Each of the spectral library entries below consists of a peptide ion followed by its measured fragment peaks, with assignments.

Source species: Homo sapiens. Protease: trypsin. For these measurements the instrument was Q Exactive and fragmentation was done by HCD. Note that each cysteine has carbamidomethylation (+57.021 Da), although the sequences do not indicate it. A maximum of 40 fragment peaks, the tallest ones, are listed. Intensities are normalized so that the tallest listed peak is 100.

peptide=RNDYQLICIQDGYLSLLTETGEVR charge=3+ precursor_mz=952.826
244.1684	45	?
292.1338	20	int YQ
355.2021	45	?
373.2110	19	?
561.3074	25	y5
571.3516	22	?
585.3741	22	?
677.3098	24	b5
684.4325	18	?
690.3459	29	y6
769.4197	31	?
790.3932	32	b6
791.3975	87	y7
857.4794	59	?
903.4803	87	b7
904.4803	100	y8
911.5687	20	?
916.5030	34	?
917.4918	19	?
1017.5599	33	y9
1045.5439	54	?
1063.5078	27	b8
1074.6273	33	?
1075.6104	28	?
1104.6017	78	y10
1105.5885	43	?
1133.5597	27	?
1148.5854	17	b19++
1176.5992	44	b9
1177.5859	26	?
1202.6838	26	?
1217.6797	40	y11
1218.6635	23	?
1247.6185	19	?
1362.6288	31	?
1363.6578	20	?
1365.7533	19	?
1476.6906	20	b12
1490.6716	21	?
1552.7717	17	y14
Match confidence: firm